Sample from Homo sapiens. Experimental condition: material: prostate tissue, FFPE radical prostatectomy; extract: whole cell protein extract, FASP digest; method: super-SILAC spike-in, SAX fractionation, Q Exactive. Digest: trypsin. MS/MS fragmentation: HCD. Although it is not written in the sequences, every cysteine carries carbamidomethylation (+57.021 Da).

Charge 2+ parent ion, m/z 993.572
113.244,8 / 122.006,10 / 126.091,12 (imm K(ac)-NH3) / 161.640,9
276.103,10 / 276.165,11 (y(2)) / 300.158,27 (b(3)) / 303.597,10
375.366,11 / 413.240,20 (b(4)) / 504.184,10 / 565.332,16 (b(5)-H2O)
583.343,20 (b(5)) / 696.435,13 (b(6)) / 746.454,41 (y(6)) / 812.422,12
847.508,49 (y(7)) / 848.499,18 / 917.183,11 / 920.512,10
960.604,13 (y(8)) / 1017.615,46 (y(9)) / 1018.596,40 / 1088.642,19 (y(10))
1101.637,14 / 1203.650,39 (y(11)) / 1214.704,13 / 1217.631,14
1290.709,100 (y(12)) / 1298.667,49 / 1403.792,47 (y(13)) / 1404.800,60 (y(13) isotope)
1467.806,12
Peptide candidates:
1. EAVLK(+42.01)LSDAGITPLFLTR [favoured, 70%]
2. (+42.01)-EAVLKLSDAGITPLFLTR [outside chance, 30%]
The site of the modification is ambiguous.
From protein: Collagen alpha-3(VI) chain (COL6A3, P12111); Location: 2528-2545; Species: Homo sapiens; Precursor neutral mass: 1985.129 Da